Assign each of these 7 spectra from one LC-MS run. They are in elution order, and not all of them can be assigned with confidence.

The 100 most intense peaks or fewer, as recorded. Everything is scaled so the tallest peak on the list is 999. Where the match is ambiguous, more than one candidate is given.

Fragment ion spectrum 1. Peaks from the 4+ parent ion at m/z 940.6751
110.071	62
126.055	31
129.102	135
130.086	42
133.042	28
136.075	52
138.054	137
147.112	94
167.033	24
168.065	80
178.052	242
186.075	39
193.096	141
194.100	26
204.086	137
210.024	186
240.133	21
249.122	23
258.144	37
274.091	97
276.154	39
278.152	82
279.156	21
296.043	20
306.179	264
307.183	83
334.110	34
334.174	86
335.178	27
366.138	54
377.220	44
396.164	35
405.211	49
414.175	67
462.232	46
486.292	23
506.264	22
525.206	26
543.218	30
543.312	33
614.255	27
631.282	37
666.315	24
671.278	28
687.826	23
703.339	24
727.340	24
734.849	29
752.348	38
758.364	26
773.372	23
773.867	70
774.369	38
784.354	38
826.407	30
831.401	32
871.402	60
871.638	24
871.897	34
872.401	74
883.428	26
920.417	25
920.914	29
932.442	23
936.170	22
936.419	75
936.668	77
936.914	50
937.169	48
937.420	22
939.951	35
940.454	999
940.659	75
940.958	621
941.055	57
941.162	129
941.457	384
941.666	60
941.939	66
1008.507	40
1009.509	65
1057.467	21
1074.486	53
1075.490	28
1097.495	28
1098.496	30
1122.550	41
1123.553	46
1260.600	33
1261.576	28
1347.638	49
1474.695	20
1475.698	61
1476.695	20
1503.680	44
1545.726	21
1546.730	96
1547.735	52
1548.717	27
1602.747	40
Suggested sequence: unassigned

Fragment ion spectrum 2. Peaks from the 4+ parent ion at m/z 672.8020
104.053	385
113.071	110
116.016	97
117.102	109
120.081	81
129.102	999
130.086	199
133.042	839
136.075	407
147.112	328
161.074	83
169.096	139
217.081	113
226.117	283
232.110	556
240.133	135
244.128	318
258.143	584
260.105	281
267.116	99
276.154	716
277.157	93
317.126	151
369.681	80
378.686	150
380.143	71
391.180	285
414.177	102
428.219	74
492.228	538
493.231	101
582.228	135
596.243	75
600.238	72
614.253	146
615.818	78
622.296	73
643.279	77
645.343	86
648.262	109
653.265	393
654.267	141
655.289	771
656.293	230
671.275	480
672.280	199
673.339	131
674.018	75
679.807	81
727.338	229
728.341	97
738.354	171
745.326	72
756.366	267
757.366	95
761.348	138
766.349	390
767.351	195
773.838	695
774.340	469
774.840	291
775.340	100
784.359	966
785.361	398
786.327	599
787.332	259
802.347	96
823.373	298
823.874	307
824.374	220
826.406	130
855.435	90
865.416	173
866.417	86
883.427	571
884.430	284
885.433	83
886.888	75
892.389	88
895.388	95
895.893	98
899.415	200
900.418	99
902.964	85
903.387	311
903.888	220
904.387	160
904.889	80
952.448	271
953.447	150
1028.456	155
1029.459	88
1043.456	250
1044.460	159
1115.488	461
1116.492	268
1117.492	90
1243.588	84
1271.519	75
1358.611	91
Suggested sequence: EFH(cam)EAIVC(cam)VGMDKSEIMYTDEK (confidence 0.50); else (cam)-EFHEAIVC(cam)VGMDKSEIMYTDEK (confidence 0.10); else EFHE(cam)AIVC(cam)VGMDKSEIMYTDEK (confidence 0.05); else E(cam)FHEAIVC(cam)VGMDKSEIMYTDEK (confidence 0.05)
Localization is not certain.
What each peak is under the best match: y1-H2O+ 129.102, b6+ 784.359, C(cam) immonium 133.042, y5+ 655.289, y2+ 276.154, y13++ 773.838, y6+ 786.327, y2-H2O+ 258.143, b7+ 883.427, internal-VC(cam)-CO 232.110, y4+ 492.228, y13++ 13C 774.340, y9+ 1115.488, Y immonium 136.075, b6+ 13C 785.361, b5-H2O+ 653.265, b6-H2O+ 766.349, M immonium 104.053, y1+ 147.112, internal-DK 244.128, y15++ 903.387, y14++ 13C 823.874, y14++ 823.373, y13++ 13C2 774.840, y3+ 391.180, b7+ 13C 884.430, internal-VC(cam) 260.105, y9+ 13C 1116.492, a6+ 756.366, y6+ 13C 787.332, b8+ 1043.456, y5+ 13C 656.293, y15++ 13C 903.888, y14++ 13C2 824.374, y7+ 899.415, y1-NH3+ 130.086, b6-H2O+ 13C 767.351, b7-H2O+ 865.416, y15++ 13C2 904.387, b8+ 13C 1044.460, y8+ 1028.456, internal-C(cam)VG 317.126, b5-H2O+ 13C 654.267, b4-H2O+ 582.228, internal-SE 217.081, y4+ 13C 493.231, y13++ 13C3 775.340, y7+ 13C 900.418, b15++ 13C 895.893, a6+ 13C 757.366, b15++ 895.388, y2+ 13C 277.157, y11+ 1358.611, y9+ 13C2 1117.492, a7+ 855.435, y8+ 13C 1029.459, b7-H2O+ 13C 866.417, y10+ 1243.588, b7+ 13C2 885.433, F immonium 120.081, y11++ 679.807, y15++ 13C3 904.889, y10++ 622.296, b4+ 600.238, y12++ 745.326, internal-YTD 380.143

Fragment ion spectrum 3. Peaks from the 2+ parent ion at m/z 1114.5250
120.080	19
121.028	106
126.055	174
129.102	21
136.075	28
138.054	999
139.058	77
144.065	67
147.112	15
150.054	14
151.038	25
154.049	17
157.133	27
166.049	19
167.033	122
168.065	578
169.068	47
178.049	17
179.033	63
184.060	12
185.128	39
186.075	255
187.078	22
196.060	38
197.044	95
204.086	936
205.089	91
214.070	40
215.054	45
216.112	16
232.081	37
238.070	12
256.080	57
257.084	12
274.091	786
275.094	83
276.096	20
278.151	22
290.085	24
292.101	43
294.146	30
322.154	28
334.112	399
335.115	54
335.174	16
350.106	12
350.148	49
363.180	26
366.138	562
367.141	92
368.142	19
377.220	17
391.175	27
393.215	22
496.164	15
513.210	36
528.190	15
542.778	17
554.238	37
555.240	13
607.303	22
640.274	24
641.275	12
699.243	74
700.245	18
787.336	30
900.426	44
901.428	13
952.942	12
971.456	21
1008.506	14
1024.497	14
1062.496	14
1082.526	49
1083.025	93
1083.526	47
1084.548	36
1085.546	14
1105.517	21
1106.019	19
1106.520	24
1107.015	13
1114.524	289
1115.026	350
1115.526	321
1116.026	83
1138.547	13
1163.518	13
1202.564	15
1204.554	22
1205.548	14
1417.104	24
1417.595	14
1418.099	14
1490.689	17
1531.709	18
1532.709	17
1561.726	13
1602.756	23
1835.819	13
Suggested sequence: (cam)-WFYIAGASHNPEYLEVM(ox)K (confidence 0.35)
What each peak is: precursor++ 13C 1115.026, precursor++ 13C2 1115.526, precursor++ 1114.524, precursor-CH4SO++ 13C 1083.025, precursor++ 13C3 1116.026, precursor-CH4SO++ 1082.526, precursor-CH4SO++ 13C2 1083.526, b3+ 554.238, y2+ 294.146, Y immonium 136.075, b2+ 391.175, a2+ 363.180, precursor-H2O++ 13C2 1106.520, y3+ 393.215, b10+ 1204.554, precursor-H2O++ 1105.517, y1-H2O+ 129.102, F immonium 120.080, precursor-H2O++ 13C 1106.019, y13+ 1490.689, a1+ 216.112, y1+ 147.112, b10+ 13C 1205.548, y8+ 1024.497, y14+ 1561.726, y9+ 1138.547, b3+ 13C 555.240, precursor-H2O++ 13C3 1107.015, b15+ 1835.819

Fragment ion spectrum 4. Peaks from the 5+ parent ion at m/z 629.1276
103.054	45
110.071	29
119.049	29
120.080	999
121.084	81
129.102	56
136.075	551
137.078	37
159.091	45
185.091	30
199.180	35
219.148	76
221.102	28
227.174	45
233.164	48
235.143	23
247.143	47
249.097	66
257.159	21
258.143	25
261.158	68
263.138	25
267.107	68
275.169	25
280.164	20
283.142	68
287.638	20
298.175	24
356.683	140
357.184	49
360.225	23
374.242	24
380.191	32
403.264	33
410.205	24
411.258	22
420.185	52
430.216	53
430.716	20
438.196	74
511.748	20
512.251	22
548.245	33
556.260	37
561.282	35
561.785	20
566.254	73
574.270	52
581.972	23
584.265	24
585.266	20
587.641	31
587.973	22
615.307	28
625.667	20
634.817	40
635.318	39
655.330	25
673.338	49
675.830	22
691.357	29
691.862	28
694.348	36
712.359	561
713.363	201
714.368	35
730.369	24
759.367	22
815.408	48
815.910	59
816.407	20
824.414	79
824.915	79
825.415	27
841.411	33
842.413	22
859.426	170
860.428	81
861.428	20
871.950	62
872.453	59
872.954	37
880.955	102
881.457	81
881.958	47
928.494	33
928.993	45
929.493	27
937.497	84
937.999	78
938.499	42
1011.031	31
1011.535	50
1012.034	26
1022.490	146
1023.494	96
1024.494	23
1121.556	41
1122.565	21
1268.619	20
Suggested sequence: EHIGHVWFTKDPSIILFVYFPD(-h2o)DKQK (confidence 0.45); else EHIGHVWFTKDPSIILFVYFPDD(-h2o)KQK (confidence 0.45)
Localization is not certain.
What each peak is under the best match: F immonium 120.080, y6+ 712.359, Y immonium 136.075, y6+ 13C 713.363, y8+ 1022.490, y6++ 356.683, b15++ 880.955, y8+ 13C 1023.494, b16++ 937.497, b15++ 13C 881.457, F immonium 13C 121.084, b14++ 824.414, b14++ 13C 824.915, b16++ 13C 937.999, internal-FV-CO 219.148, internal-PD(-h2o)DK 438.196, internal-PD(-h2o)DKQ 566.254, internal-LF 261.158, b2+ 267.107, b2-H2O+ 249.097, b15-H2O++ 871.950, b14-H2O++ 13C 815.910, b15-H2O++ 13C 872.453, y1-H2O+ 129.102, b7++ 430.216, b5+ 574.270, b17++ 13C 1011.535, b6+ 673.338, y6++ 13C 357.184, internal-LF-CO 233.164, b14-H2O++ 815.408, b15++ 13C2 881.958, internal-FV 247.143, internal-II 227.174, b16-H2O++ 13C 928.993, W immonium 159.091, b16++ 13C2 938.499, y9+ 1121.556, y10++ 634.817, y10++ 13C 635.318, Y immonium 13C 137.078, b15-H2O++ 13C2 872.954, b5-H2O+ 556.260, y6-H2O+ 694.348, internal-II-CO 199.180, y9++ 561.282, y6+ 13C2 714.368, b16-H2O++ 928.494, b7-H2O+ 841.411, y3+ 403.264, b3+ 380.191, b17++ 1011.031, b15+++ 587.641, internal-PS 185.091, H immonium 110.071, y11++ 691.357, y5+ 615.307, y11++ 13C 691.862, b16-H2O++ 13C2 929.493, b14++ 13C2 825.415, b17++ 13C2 1012.034, y2-NH3+ 258.143, y2+ 275.169, internal-VY 263.138, b6-H2O+ 655.330, internal-PSI 298.175, internal-FVY 410.205, internal-ILF 374.242, internal-LFV 360.225, internal-VY-CO 235.143, y8+ 13C2 1024.494, b13+++ 512.251, b15+++ 13C 587.973, b11++ 675.830, b7-H2O+ 13C 842.413, internal-PSII 411.258, y9+ 13C 1122.565, y2-H2O+ 257.159, y8++ 511.748, internal-PSI-H2O 280.164, b14-H2O++ 13C2 816.407, y9++ 13C 561.785, b5++ 287.638, b7++ 13C 430.716, y10+ 1268.619

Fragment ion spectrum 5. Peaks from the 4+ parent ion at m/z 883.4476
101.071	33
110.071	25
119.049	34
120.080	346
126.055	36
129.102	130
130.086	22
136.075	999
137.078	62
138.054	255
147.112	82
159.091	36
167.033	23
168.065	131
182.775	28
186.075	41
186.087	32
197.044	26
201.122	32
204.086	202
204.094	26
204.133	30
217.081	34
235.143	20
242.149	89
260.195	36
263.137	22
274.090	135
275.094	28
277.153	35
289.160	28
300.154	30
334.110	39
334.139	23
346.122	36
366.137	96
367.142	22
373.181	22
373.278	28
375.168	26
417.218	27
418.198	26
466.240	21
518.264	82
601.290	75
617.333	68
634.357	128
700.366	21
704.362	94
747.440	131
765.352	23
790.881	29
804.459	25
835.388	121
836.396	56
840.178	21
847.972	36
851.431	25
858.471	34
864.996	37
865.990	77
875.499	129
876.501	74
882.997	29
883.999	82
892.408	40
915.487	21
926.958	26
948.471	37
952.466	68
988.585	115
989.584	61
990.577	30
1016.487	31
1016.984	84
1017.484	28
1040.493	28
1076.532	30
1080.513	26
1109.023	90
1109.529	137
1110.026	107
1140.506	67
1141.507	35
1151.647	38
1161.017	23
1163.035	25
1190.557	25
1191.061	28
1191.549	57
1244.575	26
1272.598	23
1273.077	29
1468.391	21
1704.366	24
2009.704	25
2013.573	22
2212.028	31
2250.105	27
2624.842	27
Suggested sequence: RTDEVYALGAFDGLH(cam)TVEGQYYLQIC(cam)TLLK (confidence 0.60); else RTDEVYALGAFD(cam)GLHTVEGQYYLQIC(cam)TLLK (confidence 0.10); else RTDEVYALGAFDGLHTVE(cam)GQYYLQIC(cam)TLLK (confidence 0.05)
Localization is not certain.
What each peak is under the best match: Y immonium 136.075, F immonium 120.080, b20++ 13C 1109.529, y6+ 747.440, y1-H2O+ 129.102, y7+ 875.499, y5+ 634.357, b7+ 835.388, y8+ 988.585, b20++ 13C2 1110.026, b20++ 1109.023, internal-LQ 242.149, y1+ 147.112, b5+ 601.290, y7+ 13C 876.501, y5-NH3+ 617.333, Y immonium 13C 137.078, y8+ 13C 989.584, b7+ 13C 836.396, y9+ 1151.647, b8+ 948.471, internal-TDE 346.122, y2+ 260.195, internal-YL 277.153, internal-TD 217.081, y7-NH3+ 858.471, Q immonium 101.071, internal-GQ 186.087, internal-TV 201.122, b18++ 1016.487, b10+ 1076.532, b21++ 13C 1191.061, y3+ 373.278, b7++ 418.198, internal-IC(cam)T 375.168, b21++ 1190.557, H immonium 110.071, internal-AFD 334.139, y1-NH3+ 130.086, b3+ 373.181, internal-VY 263.137, internal-GLH(cam)T 466.240, internal-VY-CO 235.143

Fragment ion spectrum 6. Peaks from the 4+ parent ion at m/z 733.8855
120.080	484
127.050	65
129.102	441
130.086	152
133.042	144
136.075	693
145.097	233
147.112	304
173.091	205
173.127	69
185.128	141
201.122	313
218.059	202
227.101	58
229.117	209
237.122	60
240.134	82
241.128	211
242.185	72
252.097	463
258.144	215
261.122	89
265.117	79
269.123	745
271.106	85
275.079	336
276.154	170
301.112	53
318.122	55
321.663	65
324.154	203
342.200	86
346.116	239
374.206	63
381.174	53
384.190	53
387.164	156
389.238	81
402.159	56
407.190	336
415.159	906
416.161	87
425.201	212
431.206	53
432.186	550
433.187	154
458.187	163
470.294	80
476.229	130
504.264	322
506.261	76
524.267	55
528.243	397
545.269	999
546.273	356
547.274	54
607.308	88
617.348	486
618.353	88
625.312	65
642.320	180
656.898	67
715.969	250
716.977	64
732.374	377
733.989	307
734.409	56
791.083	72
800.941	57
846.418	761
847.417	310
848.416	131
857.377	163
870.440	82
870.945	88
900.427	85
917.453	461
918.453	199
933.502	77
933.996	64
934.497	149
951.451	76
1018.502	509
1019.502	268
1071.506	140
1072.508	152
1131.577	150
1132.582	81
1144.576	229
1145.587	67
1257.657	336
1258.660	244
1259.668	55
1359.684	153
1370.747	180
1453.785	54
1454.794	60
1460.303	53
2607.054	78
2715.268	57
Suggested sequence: (cam)-NPYLPPETVTYLKDILTANDIDIEK (confidence 0.30)
What each peak is: b4+ 545.269, b3-NH3+ 415.159, y7+ 846.418, b2+ 269.123, Y immonium 136.075, b3+ 432.186, y9+ 1018.502, y5+ 617.348, b2-NH3+ 252.097, y8+ 917.453, y1-H2O+ 129.102, b4-NH3+ 528.243, b4+ 13C 546.273, y4+ 504.264, internal-TV 201.122, y7+ 13C 847.417, y1+ 147.112, y9+ 13C 1019.502, internal-TA-CO 145.097, y2-H2O+ 258.144, internal-PPET 425.201, a2+ 241.128, internal-DI 229.117, internal-TA 173.091, internal-PPE 324.154, y8+ 13C 918.453, b5+ 642.320, y2+ 276.154, internal-NDID 458.187, b3+ 13C 433.187, y12+ 1359.684, y1-NH3+ 130.086, y10+ 1131.577, y7+ 13C2 848.416, internal-PY 261.122, y5+ 13C 618.353, b3-NH3+ 13C 416.161, internal-DIL 342.200, y8-NH3+ 900.427, y3+ 389.238, y10+ 13C 1132.582, internal-LKDI 470.294, internal-TY 265.117, b8-H2O+ 951.451, internal-LK 242.185, internal-TV-CO 173.127, internal-PPETVT 625.312, internal-PYL 374.206, internal-TY-CO 237.122, internal-PE 227.101, y14++ 800.941, internal-TAND 402.159, internal-PPETV 524.267, b4+ 13C2 547.274, internal-AND 301.112

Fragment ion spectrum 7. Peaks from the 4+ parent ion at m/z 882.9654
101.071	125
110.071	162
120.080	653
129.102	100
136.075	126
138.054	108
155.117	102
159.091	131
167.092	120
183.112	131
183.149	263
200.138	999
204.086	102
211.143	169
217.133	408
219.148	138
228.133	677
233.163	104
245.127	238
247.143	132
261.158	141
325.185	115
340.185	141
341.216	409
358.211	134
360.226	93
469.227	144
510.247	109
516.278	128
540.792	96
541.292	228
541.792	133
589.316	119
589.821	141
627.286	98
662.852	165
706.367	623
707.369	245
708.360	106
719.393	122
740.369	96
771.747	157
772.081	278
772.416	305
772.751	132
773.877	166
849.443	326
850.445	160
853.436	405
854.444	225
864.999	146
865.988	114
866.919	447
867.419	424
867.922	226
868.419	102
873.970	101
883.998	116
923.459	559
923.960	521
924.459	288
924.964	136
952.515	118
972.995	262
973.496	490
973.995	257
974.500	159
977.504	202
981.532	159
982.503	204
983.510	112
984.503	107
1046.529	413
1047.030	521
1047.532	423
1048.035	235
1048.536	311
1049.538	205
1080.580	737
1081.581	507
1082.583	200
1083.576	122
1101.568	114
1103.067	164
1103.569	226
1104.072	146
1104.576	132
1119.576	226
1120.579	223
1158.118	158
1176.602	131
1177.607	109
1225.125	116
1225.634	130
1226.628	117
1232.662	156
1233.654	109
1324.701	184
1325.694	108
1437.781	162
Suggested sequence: NLLIFHVDQPFLFVLWDQQH(cam)KFPVFMGR (confidence 0.90)
Mods: carbamidomethylation on H20
Precursor mass error: -0.1 ppm
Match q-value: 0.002
What each peak is: a2+ 200.138, b9+ 1080.580, b2+ 228.133, F immonium 120.080, y6+ 706.367, y14++ 923.459, y14++ 13C 923.960, y16++ 13C 1047.030, b9+ 13C 1081.581, y15++ 13C 973.496, y13++ 866.919, y13++ 13C 867.419, y16++ 13C2 1047.532, y16++ 1046.529, b3+ 341.216, internal-PF-CO 217.133, y7+ 853.436, y14++ 13C2 924.459, y15++ 972.995, y15++ 13C2 973.995, y6+ 13C 707.369, internal-PF 245.127, y16++ 13C3 1048.035, y13++ 13C2 867.922, y17++ 13C 1103.569, y7+ 13C 854.444, b9+ 13C2 1082.583, b11+ 1324.701, y12++ 773.877, b11++ 662.852, y17++ 1103.067, b12+ 1437.781, H immonium 110.071, y8+ 981.532, y15++ 13C3 974.500, y17++ 13C2 1104.072, internal-IF 261.158, b10++ 13C 589.821, internal-FV-CO 219.148, y14++ 13C3 924.964, internal-PFL 358.211, internal-FV 247.143, y17++ 13C3 1104.576, W immonium 159.091, y18++ 1176.602, y19++ 13C 1225.634, Q immonium 101.071, b12++ 719.393, b10++ 589.316, b8+ 952.515, y19++ 1225.125, y4+ 510.247, b11+ 13C 1325.694, internal-IF-CO 233.163, y13++ 13C3 868.419, b9++ 540.792, internal-LFV 360.226

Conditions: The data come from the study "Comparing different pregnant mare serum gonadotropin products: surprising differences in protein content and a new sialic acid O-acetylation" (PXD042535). Sample origin: Equus caballus. The study compares the protein composition and the site-specific N-glycosylation of four commercial pregnant mare serum gonadotropin (equine chorionic gonadotropin) products by proteomics. Each product is one run, analysed for protein identification and glycopeptides. Peptides were produced with trypsin as the protease. Acquisition instrument: Q Exactive.